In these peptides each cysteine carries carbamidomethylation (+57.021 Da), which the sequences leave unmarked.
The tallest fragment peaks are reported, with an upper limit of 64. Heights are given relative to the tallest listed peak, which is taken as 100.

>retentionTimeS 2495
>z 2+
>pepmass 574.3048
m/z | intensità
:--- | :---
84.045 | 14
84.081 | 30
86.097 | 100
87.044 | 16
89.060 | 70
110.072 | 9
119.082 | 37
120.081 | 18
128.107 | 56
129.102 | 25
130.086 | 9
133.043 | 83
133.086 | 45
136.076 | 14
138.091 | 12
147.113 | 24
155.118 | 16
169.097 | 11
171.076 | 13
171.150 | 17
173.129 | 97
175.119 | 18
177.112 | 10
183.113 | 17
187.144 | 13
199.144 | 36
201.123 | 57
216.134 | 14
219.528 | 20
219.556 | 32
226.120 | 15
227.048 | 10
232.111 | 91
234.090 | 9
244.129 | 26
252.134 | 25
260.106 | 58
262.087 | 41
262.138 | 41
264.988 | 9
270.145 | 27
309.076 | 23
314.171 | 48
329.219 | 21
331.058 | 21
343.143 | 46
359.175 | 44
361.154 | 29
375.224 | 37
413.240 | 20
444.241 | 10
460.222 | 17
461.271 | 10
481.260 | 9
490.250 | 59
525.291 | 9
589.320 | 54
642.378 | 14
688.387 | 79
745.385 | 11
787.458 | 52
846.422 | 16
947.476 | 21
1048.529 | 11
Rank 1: VTCVVVDIS[Formyl]K
Confidence: strong, 90%
Molecular formula: C49H86N12O17S
Monoisotopic mass: 1146.5955 Da
Precursor mass error: -0.4 ppm
Bonds covered: 9 of 9
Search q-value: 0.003
Neutral mass: 1146.595 Da
Order not shown by the fragments: none
Peak identities: 86.10: imm. L/I, 173.13: a(2), 133.04: imm. C(cam), 688.39: y(6), 490.25: y(4), 201.12: b(2), 589.32: y(5), 787.46: y(7), 314.17: internal-VVD, 343.14: b(3)-H2O, 359.18: internal-CVV, 262.14: y(2), 375.22: y(3), 84.08: imm. K-NH3, 361.15: b(3), 244.13: y(2)-H2O, 129.10: y(1)-H2O, 147.11: y(1), 947.48: y(8), 413.24: internal-VVVD, 183.11: b(2)-H2O, 460.22: b(4), 1048.53: y(9), 130.09: y(1)-NH3

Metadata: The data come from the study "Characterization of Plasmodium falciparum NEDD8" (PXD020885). Taxon: Saccharomyces cerevisiae. Recorded for this sample: strain: BY4741; material: anti-HA immunoprecipitate of cell lysate; genotype: rub1 deletion expressing HA-tagged yeast Rub1; treatment: anti-HA immunoprecipitation; medium: YPD; extract: in-gel tryptic digest. Proteolysis was carried out with trypsin. Peptides were fragmented with HCD and the spectra were recorded on Q Exactive HF.